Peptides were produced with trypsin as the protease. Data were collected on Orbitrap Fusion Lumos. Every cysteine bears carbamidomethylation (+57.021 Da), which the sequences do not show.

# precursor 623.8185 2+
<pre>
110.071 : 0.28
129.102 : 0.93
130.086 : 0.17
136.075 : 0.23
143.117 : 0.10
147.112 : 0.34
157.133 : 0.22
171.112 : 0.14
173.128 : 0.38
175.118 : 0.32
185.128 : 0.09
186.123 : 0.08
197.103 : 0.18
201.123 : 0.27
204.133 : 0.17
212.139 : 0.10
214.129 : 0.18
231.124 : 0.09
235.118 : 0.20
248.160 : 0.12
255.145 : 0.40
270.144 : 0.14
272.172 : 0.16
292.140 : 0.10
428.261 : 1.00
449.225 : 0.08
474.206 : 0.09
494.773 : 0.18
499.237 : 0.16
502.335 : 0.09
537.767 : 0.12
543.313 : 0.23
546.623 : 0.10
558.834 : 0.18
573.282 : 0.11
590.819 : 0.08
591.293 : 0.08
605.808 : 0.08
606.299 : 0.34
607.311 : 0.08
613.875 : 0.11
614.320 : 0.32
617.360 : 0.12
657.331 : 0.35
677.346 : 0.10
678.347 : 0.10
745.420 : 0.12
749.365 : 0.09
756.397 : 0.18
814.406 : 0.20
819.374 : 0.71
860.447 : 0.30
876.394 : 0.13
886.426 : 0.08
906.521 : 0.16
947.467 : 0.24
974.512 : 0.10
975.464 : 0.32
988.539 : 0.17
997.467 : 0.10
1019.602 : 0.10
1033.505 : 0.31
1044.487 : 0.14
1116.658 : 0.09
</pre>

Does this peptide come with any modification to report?
None.

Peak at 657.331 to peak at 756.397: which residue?
The spacing comes out at 99.066. That corresponds to valine (V), residue mass 99.068.

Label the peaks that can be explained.
175.118 = y1+, 272.172 = y2+, 428.261 = y4+, 657.331 = y7+, 756.397 = y8+, 1033.505 = y11+, 214.129 = b2+, 819.374 = b9+, 876.394 = b10+, 975.464 = b11+, 255.145 = y2-NH3+, 197.103 = b2-NH3+, 474.206 = b5-NH3+, 573.282 = b6-NH3+, 947.467 = a11+, 136.075 = immonium Y

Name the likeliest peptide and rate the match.
GRGGYVGGDGVPR
Estimated confidence: 99%
Probable co-eluting peptide: EQKDQDTILR, 2+, precursor 623.32. Ions: 502.335 = y4+, 617.360 = y5+, 745.420 = y6+, 860.447 = y7+, 988.539 = y8+